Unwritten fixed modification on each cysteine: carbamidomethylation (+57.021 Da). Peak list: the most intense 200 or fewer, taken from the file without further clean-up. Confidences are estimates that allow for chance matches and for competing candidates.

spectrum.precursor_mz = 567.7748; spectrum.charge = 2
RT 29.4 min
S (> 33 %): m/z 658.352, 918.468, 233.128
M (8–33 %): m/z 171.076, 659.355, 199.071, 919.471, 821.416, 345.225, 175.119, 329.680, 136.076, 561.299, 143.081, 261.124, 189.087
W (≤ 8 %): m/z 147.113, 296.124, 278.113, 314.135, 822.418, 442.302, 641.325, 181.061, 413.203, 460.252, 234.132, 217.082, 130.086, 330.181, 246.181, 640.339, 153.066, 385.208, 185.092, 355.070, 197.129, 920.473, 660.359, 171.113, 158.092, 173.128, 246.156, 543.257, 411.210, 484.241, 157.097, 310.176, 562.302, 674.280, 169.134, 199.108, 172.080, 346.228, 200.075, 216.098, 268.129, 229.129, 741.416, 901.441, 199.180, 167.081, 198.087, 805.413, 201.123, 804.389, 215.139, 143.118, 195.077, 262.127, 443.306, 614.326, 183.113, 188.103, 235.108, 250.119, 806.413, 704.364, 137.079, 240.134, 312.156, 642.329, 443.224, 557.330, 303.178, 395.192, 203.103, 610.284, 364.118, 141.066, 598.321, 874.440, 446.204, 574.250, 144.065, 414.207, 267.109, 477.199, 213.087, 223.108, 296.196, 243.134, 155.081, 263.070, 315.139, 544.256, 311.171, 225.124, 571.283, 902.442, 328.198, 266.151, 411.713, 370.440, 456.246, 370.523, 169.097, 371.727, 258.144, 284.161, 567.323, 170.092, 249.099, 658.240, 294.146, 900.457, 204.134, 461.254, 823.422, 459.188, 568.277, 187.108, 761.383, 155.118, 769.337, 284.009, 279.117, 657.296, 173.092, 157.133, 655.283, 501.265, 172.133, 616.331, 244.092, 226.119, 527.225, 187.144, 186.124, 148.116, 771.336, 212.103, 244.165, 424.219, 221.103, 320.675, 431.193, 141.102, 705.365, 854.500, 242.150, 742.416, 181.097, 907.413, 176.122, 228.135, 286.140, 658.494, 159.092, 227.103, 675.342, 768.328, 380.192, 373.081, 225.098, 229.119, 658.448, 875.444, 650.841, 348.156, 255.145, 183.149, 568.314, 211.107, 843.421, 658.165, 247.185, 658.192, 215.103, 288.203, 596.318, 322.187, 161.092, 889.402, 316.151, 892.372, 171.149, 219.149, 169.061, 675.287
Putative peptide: [+42.0106]-SSPYPTDVAR (prob. 0.99)
Modifications: acetylation on the N-terminus; Intensity explained: 72%; Measured neutral mass: 1133.535 Da
Annotated peaks: 136.076 (Imm-Y) | 137.079 (Imm-Y isotope) | 143.118 (internal VA-CO) | 157.097 (internal SP-CO) | 158.092 (y1-NH3) | 167.081 (internal SP-H2O) | 171.113 (internal VA) | 175.119 (y1) | 176.122 (y1 isotope) | 181.097 (internal PT-H2O) | 185.092 (internal SP) | 187.108 (internal DV-CO) | 189.087 (a2) | 199.071 (b2-H2O) | 199.108 (internal PT) | 200.075 (b2-H2O isotope) | 215.103 (internal DV) | 217.082 (b2) | 229.129 (y2-NH3) | 233.128 (internal PY-CO) | 234.132 (internal PY-CO isotope) | 246.156 (y2) | 261.124 (internal PY) | 262.127 (internal PY isotope) | 286.140 (a3) | 296.124 (b3-H2O) | 314.135 (b3) | 315.139 (b3 isotope) | 316.151 (internal TDV) | 320.675 (y6-H2O++) | 328.198 (y3-NH3) | 329.680 (y6++) | 330.181 (y6++ isotope) | 345.225 (y3) | 346.228 (y3 isotope) | 348.156 (internal SPY) | 411.210 (y7++) | 411.713 (y7++ isotope) | 413.203 (internal PTDV) | 414.207 (internal PTDV isotope) | 443.224 (y4-NH3) | 459.188 (b4-H2O) | 460.252 (y4) | 461.254 (y4 isotope) | 477.199 (b4) | 484.241 (internal PTDVA) | 561.299 (y5) | 562.302 (y5 isotope) | 574.250 (b5) | 640.339 (y6-H2O) | 641.325 (y6-NH3) | 642.329 (y6-NH3 isotope) | 658.352 (y6) | 659.355 (y6 isotope) | 660.359 (y6 2nd isotope) | 804.389 (y7-NH3) | 821.416 (y7) | 822.418 (y7 isotope) | 823.422 (y7 2nd isotope) | 889.402 (b8) | 900.457 (y8-H2O) | 901.441 (y8-NH3) | 902.442 (y8-NH3 isotope) | 918.468 (y8) | 919.471 (y8 isotope) | 920.473 (y8 2nd isotope)

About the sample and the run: The origin of the sample is Homo sapiens. Digestion protease: trypsin. Peptides were fragmented with HCD.